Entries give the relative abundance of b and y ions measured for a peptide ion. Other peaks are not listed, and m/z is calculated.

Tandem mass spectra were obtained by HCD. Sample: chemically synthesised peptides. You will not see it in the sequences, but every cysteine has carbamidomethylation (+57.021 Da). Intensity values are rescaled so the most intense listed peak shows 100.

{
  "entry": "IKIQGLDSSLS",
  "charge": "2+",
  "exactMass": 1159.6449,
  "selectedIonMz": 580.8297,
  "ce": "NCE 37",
  "mz_values": [106.050, 219.134, 242.186, 306.166, 355.270, 384.734, 428.250, 483.329, 540.350, 653.434, 768.461, 855.493, 942.525, 1047.568, 1055.609],
  "intensity_values": [100, 84, 76, 2, 45, 22, 3, 28, 33, 35, 42, 18, 49, 4, 2],
  "ann": ["y1", "y2", "b2", "y3", "b3", "b7++", "b8++", "b4", "b5", "b6", "b7", "b8", "b9", "y10", "b10"]
}

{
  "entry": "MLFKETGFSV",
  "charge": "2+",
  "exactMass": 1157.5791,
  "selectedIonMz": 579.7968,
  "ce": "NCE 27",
  "mz_values": [118.086, 205.118, 245.132, 352.187, 392.200, 409.208, 457.735, 477.741, 510.256, 514.277, 520.295, 521.257, 639.298, 649.338, 750.385, 767.393, 807.407, 914.462, 954.475, 1027.546, 1041.507],
  "intensity_values": [26, 98, 53, 3, 6, 2, 2, 7, 4, 3, 2, 15, 3, 5, 10, 19, 19, 100, 62, 22, 24],
  "ann": ["y1", "y2", "b2", "y3", "b3", "y4", "y8++", "b8++", "y5", "y9++", "b4", "b9++", "y6", "b5", "b6", "y7", "b7", "y8", "b8", "y9", "b9"]
}

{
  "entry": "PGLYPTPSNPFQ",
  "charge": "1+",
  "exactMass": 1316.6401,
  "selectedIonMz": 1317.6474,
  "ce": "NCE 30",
  "mz_values": [147.076, 155.081, 268.166, 294.145, 391.198, 431.229, 505.241, 528.282, 629.329, 689.325, 790.373, 813.414, 887.426, 927.457, 1050.489, 1171.578],
  "intensity_values": [6, 7, 26, 6, 59, 33, 17, 13, 28, 100, 7, 14, 87, 32, 31, 6],
  "ann": ["y1", "b2", "b3", "y2", "y3", "b4", "y4", "b5", "b6", "y6", "y7", "b8", "y8", "b9", "y9", "b11"]
}